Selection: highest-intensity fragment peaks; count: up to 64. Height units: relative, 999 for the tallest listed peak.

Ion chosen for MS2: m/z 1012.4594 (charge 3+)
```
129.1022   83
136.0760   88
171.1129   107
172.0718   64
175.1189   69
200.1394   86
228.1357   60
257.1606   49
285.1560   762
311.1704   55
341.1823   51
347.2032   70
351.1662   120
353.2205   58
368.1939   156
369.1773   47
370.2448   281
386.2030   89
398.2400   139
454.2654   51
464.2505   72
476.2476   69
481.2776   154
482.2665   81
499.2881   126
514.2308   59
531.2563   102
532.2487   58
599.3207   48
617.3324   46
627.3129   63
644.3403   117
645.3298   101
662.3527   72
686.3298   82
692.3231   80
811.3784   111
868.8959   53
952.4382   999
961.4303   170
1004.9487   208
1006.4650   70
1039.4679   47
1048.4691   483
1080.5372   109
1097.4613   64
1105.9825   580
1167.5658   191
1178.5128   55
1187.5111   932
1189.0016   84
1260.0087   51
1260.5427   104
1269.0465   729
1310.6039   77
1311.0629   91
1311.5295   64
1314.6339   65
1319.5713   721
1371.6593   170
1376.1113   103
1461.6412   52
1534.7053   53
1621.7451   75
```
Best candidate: IGNLTYYDSSGQDSYGFSKPYSEETAR (0.99)
Mods: none; Elemental formula: C133H191N33O49; Monoisotopic mass: 3034.3468 Da; Precursor mass error: +3.1 ppm; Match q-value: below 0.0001; Protein: ATP-dependent zinc metalloprotease FtsH (ftsH, F0RAL5); Protein's organism: Cellulophaga lytica; Measured neutral mass: 3034.356 Da; Order not shown by the fragments: G11-Q12, P20-Y21, S22-E23, T25-A26
Peak assignments:
m/z 175.1189: y1 +R
m/z 347.2032: y3 +TA
m/z 476.2476: y4 +E
m/z 692.3231: y6 +SE
m/z 952.4382: y8 +PY
m/z 1080.5372: y9 +K
m/z 1167.5658: y10 +S
m/z 1314.6339: y11 +F
m/z 1371.6593: y12 +G
m/z 686.3298: y12(2+)
m/z 1534.7053: y13 +Y
m/z 1621.7451: y14 +S
m/z 811.3784: y14(2+)
m/z 868.8959: y15(2+) +D
m/z 961.4303: y17(2+) +GQ
m/z 1004.9487: y18(2+) +S
m/z 1048.4691: y19(2+) +S
m/z 1105.9825: y20(2+) +D
m/z 1187.5111: y21(2+) +Y
m/z 1269.0465: y22(2+) +Y
m/z 1319.5713: y23(2+) +T
m/z 1376.1113: y24(2+) +L
m/z 1461.6412: y26(2+) +GN
m/z 171.1129: b2 +IG
m/z 285.1560: b3 +N
m/z 398.2400: b4 +L
m/z 499.2881: b5 +T
m/z 662.3527: b6 +Y
m/z 1039.4679: y19-H2O(2+)
m/z 1178.5128: y21-H2O(2+)
m/z 1260.5427: y22-NH3(2+)
m/z 1311.0629: y23-NH3(2+)
m/z 481.2776: b5-H2O
m/z 482.2665: b5-NH3
m/z 644.3403: b6-H2O
m/z 645.3298: b6-NH3
m/z 257.1606: a3
m/z 370.2448: a4
m/z 1006.4650: parent-H2O(3+)
m/z 172.0718: int. GN
m/z 200.1394: int. NL-CO
m/z 228.1357: int. NL
m/z 386.2030: int. GNLT
m/z 136.0760: immonium Y

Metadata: The study covers Cellulophaga lytica and Pseudosulfitobacter pseudonitzschiae. Sample details: material: cells from agar colonies; medium: RMAR agar (1.2% agar). Enzyme used for proteolysis: trypsin. Fragmentation by HCD; spectra measured on Orbitrap Exploris 480.